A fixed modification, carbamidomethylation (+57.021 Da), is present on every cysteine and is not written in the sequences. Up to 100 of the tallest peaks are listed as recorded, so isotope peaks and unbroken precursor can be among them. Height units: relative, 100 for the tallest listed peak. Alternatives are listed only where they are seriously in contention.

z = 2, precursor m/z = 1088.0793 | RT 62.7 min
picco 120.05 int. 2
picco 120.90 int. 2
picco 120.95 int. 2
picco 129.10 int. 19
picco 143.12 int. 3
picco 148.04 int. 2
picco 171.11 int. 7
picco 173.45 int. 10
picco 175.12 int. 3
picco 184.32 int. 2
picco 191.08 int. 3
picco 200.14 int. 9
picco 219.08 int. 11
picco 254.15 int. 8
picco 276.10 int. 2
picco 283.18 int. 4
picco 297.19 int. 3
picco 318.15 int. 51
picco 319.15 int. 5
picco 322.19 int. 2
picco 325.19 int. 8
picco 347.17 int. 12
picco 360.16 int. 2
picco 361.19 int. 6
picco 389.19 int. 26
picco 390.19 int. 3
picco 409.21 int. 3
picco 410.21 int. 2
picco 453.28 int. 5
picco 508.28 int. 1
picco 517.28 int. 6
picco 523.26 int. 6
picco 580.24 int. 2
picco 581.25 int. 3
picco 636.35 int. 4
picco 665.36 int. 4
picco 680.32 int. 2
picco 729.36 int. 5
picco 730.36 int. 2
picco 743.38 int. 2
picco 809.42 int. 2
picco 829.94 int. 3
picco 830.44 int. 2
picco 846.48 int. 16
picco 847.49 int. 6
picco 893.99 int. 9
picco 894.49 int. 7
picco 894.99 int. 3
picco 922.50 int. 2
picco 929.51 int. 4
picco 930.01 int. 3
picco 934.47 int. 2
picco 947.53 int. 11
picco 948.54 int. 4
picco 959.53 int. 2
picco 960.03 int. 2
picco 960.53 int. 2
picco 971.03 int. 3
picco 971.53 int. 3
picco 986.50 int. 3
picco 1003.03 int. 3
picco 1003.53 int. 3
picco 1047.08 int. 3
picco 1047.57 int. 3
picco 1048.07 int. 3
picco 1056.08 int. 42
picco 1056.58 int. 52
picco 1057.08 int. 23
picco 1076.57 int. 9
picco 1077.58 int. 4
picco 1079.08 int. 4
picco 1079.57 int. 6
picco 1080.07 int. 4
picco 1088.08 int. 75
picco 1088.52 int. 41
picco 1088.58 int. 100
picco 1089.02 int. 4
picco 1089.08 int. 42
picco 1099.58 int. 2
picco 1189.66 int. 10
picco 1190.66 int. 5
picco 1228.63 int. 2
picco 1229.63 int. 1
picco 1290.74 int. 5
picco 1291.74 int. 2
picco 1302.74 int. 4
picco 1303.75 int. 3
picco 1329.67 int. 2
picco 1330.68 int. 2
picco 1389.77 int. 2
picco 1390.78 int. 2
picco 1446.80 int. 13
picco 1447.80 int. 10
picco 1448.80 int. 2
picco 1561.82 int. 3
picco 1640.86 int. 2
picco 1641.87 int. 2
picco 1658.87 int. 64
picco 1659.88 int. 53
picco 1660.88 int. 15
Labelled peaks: 175.12 y1 +R; 322.19 y2 +F; 523.26 y4 +SN; 636.35 y5 +I; 846.48 y7 +PI; 947.53 y8 +T; 1076.57 y9 +E; 1189.66 y10 +I; 1302.74 y11 +I; 1389.77 y12 +S; 1446.80 y13 +G; 1561.82 y14 +D; 1658.87 y15 +P; 829.94 y15++; 893.99 y16++ +K; 929.51 y17++ +A; 1003.03 y18++ +M[Oxidation]; 171.11 b2 +GL; 318.15 b3 +M[Oxidation]; 389.19 b4 +A; 517.28 b5 +K; 729.36 b7 +PD; 986.50 b10 +GSI; 1099.58 b11 +I; 1228.63 b12 +E; 1329.67 b13 +T; 1640.86 y15-H2O; 971.03 y18-CH4SO++; 254.15 b3-CH4SO; 325.19 b4-CH4SO; 453.28 b5-CH4SO; 665.36 b7-CH4SO; 809.42 b9-CH4SO; 922.50 b10-CH4SO; 143.12 a2; 361.19 a4; 1056.08 parent-CH4SO++; 1079.08 parent-H2O++; 1079.57 parent-NH3++; 1088.08 parent++; 191.08 int. M[Oxidation]A-CO; 200.14 int. AK; 219.08 int. M[Oxidation]A; 297.19 int. AKP; 347.17 int. M[Oxidation]AK; 319.15 b3 iso1; 390.19 b4 iso1; 730.36 b7 iso1; 830.44 y15++ iso1; 847.49 y7 iso1; 894.49 y16++ iso1; 894.99 y16++ iso2; 930.01 y17++ iso1; 948.54 y8 iso1; 971.53 y18-CH4SO++ iso1; 1003.53 y18++ iso1; 1056.58 parent-CH4SO++ iso1; 1057.08 parent-CH4SO++ iso2; 1077.58 y9 iso1; 1080.07 parent-NH3++ iso1; 1088.58 parent++ iso1; 1089.08 parent++ iso2; 1190.66 y10 iso1; 1229.63 b12 iso1; 1303.75 y11 iso1; 1330.68 b13 iso1; 1390.78 y12 iso1; 1447.80 y13 iso1; 1448.80 y13 iso2; 1641.87 y15-H2O iso1; 1659.88 y15 iso1; 1660.88 y15 iso2
What it could be:
1) GLM[Oxidation]AKPDGSIIETPIISNFR (99%)
Molecular formula: C96H159N25O30S | Precursor mass error: +1.6 ppm | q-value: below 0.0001 | Source protein: DNA-directed RNA polymerase subunit beta' (rpoC, A0AA86AKX5) | Protein positions: 731-750 | Taxon: Sulfurospirillum multivorans | Neutral mass: 2174.144 Da

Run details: The study's record names Sulfurospirillum multivorans and Sulfurospirillum cavolei NBRC 109482. Sample conditions: material: cells; extract: crude extract, short SDS gel cleanup. The digesting enzyme was trypsin. Precursors were fragmented using HCD; instrument: Orbitrap Fusion.